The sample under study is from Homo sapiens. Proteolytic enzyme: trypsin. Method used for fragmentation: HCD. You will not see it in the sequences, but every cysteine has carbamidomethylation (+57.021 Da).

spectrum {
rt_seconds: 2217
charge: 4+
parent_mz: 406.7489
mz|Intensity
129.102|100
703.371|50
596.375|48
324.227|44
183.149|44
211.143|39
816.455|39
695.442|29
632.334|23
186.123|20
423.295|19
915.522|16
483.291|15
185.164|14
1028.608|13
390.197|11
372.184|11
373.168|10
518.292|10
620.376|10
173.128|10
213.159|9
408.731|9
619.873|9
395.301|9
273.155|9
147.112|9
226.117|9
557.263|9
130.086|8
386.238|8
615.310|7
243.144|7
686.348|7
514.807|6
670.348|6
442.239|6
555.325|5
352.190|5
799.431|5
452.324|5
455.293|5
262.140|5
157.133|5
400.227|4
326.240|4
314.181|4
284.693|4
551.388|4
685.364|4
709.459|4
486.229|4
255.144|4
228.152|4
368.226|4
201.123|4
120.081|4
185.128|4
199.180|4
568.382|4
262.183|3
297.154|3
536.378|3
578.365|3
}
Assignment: ISGKPILVLANKQDK 99%
Modified residues: none; Molecular formula: C73H130N20O21; Explained intensity: 87%; Backbone bonds with an ion: 12 of 14; From protein: ADP-ribosylation factor-like protein 13B (ARL13B, Q3SXY8); Precursor neutral mass: 1622.966 Da
Explained peaks:
| m/z | ion |
|---|---|
| 147.11 | y1 +K |
| 262.14 | y2 +D |
| 390.20 | y3 +Q |
| 518.29 | y4 +K |
| 632.33 | y5 +N |
| 703.37 | y6 +A |
| 352.19 | y6 2+ |
| 816.46 | y7 +L |
| 408.73 | y7 2+ |
| 915.52 | y8 +V |
| 1028.61 | y9 +L |
| 514.81 | y9 2+ |
| 619.87 | y11 2+ +PI |
| 201.12 | b2 +IS |
| 386.24 | b4 +GK |
| 483.29 | b5 +P |
| 596.38 | b6 +I |
| 709.46 | b7 +L |
| 129.10 | y1-H2O |
| 130.09 | y1-NH3 |
| 372.18 | y3-H2O |
| 373.17 | y3-NH3 |
| 615.31 | y5-NH3 |
| 685.36 | y6-H2O |
| 686.35 | y6-NH3 |
| 799.43 | y7-NH3 |
| 368.23 | b4-H2O |
| 578.37 | b6-H2O |
| 173.13 | a2 |
| 455.29 | a5 |
| 568.38 | a6 |
| 157.13 | internal LA-CO |
| 183.15 | internal PI-CO |
| 185.13 | internal LA |
| 185.16 | internal LV-CO |
| 186.12 | internal GK |
| 211.14 | internal PI |
| 213.16 | internal LV |
| 243.14 | internal NK |
| 255.14 | internal SGK-H2O |
| 273.16 | internal SGK |
| 314.18 | internal ANK |
| 324.23 | internal PIL |
| 423.30 | internal PILV |
| 442.24 | internal ANKQ |
| 452.32 | internal KPIL |
| 486.23 | internal NKQD |
| 536.38 | internal PILVL |
| 620.38 | y11 2+ 13C |